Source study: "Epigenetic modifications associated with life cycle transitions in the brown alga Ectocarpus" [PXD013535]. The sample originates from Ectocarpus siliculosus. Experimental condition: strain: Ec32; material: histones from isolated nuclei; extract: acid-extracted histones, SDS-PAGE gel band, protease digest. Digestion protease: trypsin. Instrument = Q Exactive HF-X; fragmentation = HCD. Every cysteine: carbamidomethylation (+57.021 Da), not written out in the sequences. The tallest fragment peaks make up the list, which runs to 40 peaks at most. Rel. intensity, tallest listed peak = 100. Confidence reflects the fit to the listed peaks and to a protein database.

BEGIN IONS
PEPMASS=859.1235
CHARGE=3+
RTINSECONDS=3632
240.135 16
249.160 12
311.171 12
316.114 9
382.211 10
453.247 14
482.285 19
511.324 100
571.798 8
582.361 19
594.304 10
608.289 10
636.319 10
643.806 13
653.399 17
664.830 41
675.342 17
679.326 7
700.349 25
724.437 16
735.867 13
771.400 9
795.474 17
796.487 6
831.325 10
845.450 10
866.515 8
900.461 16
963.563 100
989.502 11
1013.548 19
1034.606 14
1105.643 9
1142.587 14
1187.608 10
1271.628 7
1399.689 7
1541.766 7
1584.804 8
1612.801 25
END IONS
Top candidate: IAIMRGEEIEEGAAAAPAAAAAPPVAK - 99%
Modified residues: none
Calculated monoisotopic mass: 2574.3476 Da
Error: +0.4 ppm
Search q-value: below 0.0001
Species: Ectocarpus siliculosus
Neutral mass: 2574.349 Da
Order not shown by the fragments: I1-E8, P23-K27
Assigned peaks: 511.324 y(5) | 582.361 y(6) | 653.399 y(7) | 724.437 y(8) | 795.474 y(9) | 866.515 y(10) | 963.563 y(11) | 482.285 y(11)(2+) | 1034.606 y(12) | 1105.643 y(13) | 900.461 b(8) | 1013.548 b(9) | 1142.587 b(10) | 571.798 b(10)(2+) | 1271.628 b(11) | 636.319 b(11)(2+) | 664.830 b(12)(2+) | 1399.689 b(13) | 700.349 b(13)(2+) | 735.867 b(14)(2+) | 1541.766 b(15) | 1612.801 b(16) | 1187.608 y(25)-NH3(2+) | 1584.804 a(16) | 240.135 internal AAP | 311.171 internal AAAP | 316.114 internal GEE | 382.211 internal PAAAA | 453.247 internal PAAAAA